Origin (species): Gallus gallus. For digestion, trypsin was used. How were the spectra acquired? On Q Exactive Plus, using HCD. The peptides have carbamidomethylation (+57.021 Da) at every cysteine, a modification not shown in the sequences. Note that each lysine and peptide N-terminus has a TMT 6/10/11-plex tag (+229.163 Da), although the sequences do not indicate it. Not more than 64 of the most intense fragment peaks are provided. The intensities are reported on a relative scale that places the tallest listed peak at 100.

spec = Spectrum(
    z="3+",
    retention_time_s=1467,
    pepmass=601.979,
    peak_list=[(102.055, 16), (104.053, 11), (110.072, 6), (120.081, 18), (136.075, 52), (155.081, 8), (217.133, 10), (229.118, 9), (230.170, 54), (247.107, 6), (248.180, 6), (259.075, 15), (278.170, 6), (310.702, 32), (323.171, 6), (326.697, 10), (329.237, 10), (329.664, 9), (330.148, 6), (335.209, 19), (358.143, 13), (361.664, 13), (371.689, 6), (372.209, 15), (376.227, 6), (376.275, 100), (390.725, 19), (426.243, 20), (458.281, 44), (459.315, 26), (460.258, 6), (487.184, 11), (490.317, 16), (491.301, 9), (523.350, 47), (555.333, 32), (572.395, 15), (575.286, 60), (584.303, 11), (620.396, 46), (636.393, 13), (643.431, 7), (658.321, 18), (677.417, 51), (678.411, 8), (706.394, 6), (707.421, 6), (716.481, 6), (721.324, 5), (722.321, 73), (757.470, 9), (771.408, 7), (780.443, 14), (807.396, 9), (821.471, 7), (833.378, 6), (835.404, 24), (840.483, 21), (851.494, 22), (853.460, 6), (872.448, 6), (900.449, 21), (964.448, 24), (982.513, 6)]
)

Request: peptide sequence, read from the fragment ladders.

Precursor record: m/z 601.979 | charge 3+ | neutral mass 1802.915 Da.

The y series is read from the C-terminus and starts from water plus a proton (19.018):
y1 376.275: +357.257 = K(+229.16)
y3 620.396: +244.121 = a gap consistent with F + P, or L/I + M
y4 677.417: +57.021 = G
y5 840.483: +163.066 = Y
MH+ minus the last y ion: 963.44 = unidentified residues

With a proton (1.007) as the starting point, the b ladder from the N-terminus reads:
b2 460.258: +459.251 = a gap consistent with E + T, after taking off the terminal +229.16
b3 575.286: +115.028 = D
b4 722.321: +147.035 = M(+15.99)
b5 835.404: +113.083 = L/I
b6 964.448: +129.044 = E

That gives [459.251]DM[+15.9949]LEYG[244.121]K; these steps do not settle the rest. Each L may be isoleucine.

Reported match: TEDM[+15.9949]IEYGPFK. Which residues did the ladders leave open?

[+229.1629]-TE accounts for the 459.251 gap (calc. 459.253).
PF accounts for the 244.121 gap (calc. 244.121).
The whole peptide comes to 1802.917 Da, against 1802.915 measured.

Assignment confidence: 99%
What each peak is:
102.055  immonium E
104.053  immonium M
120.081  immonium F
136.075  immonium Y
155.081  int GP
230.170  tag ion
310.702  y3 2+
376.275  y1
460.258  b2
575.286  b3
620.396  y3
658.321  b4-CH4SO
677.417  y4
722.321  b4
771.408  b5-CH4SO
835.404  b5
840.483  y5
900.449  b6-CH4SO
964.448  b6